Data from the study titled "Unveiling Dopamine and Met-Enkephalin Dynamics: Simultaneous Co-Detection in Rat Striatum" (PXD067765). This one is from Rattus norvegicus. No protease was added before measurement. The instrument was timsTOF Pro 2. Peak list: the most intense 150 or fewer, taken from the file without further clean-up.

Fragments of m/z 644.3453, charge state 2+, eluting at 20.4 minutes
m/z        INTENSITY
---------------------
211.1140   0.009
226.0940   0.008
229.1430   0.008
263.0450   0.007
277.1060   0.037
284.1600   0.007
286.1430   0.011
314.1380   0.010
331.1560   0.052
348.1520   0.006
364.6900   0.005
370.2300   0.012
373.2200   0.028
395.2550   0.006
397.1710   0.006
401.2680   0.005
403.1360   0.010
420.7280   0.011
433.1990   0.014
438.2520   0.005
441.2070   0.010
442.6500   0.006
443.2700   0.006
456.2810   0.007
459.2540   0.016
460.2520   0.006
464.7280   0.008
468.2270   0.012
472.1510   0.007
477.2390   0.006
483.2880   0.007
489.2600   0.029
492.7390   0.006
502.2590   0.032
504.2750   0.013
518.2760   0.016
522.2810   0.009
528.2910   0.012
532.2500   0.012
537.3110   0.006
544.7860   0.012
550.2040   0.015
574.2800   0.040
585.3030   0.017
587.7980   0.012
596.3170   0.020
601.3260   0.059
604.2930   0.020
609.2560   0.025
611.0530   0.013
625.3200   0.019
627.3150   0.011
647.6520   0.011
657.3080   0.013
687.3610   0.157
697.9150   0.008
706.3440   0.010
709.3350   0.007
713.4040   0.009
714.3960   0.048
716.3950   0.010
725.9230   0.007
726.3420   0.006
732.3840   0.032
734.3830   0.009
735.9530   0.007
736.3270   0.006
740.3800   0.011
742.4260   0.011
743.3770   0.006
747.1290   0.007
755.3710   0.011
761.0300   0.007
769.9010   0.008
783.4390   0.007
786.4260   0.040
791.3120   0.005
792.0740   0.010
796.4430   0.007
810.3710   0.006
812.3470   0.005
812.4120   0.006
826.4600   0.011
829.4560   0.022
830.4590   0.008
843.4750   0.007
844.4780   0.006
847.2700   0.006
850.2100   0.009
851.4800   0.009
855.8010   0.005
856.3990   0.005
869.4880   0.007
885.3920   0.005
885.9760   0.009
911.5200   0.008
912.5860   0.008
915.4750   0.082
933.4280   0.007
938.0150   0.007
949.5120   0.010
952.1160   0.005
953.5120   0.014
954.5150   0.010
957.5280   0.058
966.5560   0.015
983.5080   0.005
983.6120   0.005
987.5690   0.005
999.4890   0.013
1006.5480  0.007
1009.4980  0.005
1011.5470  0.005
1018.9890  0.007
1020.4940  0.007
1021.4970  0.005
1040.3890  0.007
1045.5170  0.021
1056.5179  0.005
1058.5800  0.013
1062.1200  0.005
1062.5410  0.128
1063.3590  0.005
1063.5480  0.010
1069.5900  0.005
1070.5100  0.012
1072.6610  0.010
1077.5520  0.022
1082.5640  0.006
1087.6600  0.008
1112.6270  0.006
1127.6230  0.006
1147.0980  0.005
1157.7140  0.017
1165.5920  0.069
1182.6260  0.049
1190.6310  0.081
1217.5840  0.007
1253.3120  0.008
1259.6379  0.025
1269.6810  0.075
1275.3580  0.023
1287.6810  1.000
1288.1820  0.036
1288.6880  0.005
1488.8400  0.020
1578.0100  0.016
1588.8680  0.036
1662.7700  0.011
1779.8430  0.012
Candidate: PKFEVLDKPQS
Match confidence: confident
Alternatives: none in contention
Modifications: none
Molecular formula: C59H94N14O18
Calculated monoisotopic mass: 1286.6871 Da
Precursor error: -8.5 ppm
Share of listed intensity explained: 61%
Taxon: Rattus norvegicus
Measured neutral mass: 1286.676 Da
Order not shown by the fragments: P9-Q10
Peak identities: 314.1380 = y3-NH3; 331.1560 = y3; 373.2200 = b3; 456.2810 = int(VLDK); 459.2540 = y4; 460.2520 = y4 13C; 489.2600 = int(FEVL); 502.2590 = b4; 504.2750 = int(KFEV); 574.2800 = y5; 601.3260 = b5; 687.3610 = y6; 714.3960 = b6; 786.4260 = y7; 812.4120 = b7-NH3; 829.4560 = b7; 830.4590 = b7 13C; 915.4750 = y8; 957.5280 = b8; 1045.5170 = y9-NH3; 1062.5410 = y9; 1063.5480 = y9 13C; 1165.5920 = b10-NH3; 1182.6260 = b10; 1190.6310 = y10; 1287.6810 = prec; 1288.6880 = prec 13C